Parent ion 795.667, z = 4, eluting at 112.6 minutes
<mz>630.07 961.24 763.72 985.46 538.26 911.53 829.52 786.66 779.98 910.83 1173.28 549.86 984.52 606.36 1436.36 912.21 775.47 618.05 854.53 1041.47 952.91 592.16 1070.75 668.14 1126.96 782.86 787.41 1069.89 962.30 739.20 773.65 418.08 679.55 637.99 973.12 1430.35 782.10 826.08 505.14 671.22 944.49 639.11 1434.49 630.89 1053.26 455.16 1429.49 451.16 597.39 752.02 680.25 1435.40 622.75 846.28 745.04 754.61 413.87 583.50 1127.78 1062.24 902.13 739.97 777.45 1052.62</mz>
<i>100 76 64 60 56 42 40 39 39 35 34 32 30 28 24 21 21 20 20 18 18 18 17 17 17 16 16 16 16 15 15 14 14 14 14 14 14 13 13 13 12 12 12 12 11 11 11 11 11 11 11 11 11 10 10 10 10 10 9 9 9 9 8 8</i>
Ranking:
1. (tmtpro)-HLLGTTNGLM(ox)NDDSDSIRPEEIK(tmtpro) | 0.99
Molecular formula: C122[13C]14H225N33[15N]4O47S; Matched intensity: 29%; Observed mass: 3178.639 Da
Explained peaks: 451.16 (y1); 538.26 (y6²⁺); 854.53 (y12²⁺); 911.53 (y13²⁺); 985.46 (y14²⁺); 1069.89 (y16²⁺); 1126.96 (y17²⁺); 752.02 (y17³⁺); 413.87 (b5²⁺); 549.86 (b8²⁺); 606.36 (b9²⁺); 952.91 (b15²⁺); 1053.26 (b17²⁺); 754.61 (b18³⁺); 910.83 (b22³⁺); 1041.47 (y15²⁺ or b7)

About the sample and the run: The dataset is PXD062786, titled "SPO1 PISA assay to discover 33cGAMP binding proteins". The origin of the sample is Bacillus phage SPO1. Sample details: material: phage-infected cell lysate; extract: soluble protein after heat treatment (PISA); multiplexed conditions: buffer control, 3′3′-cGAMP 200 µM, 3′3′-cGG 200 µM; heat gradient 48–58 °C. Proteins were proteolysed with trypsin. Spectra from Orbitrap Eclipse, fragmentation method CID. Fragment m/z values are accurate only to about 0.5.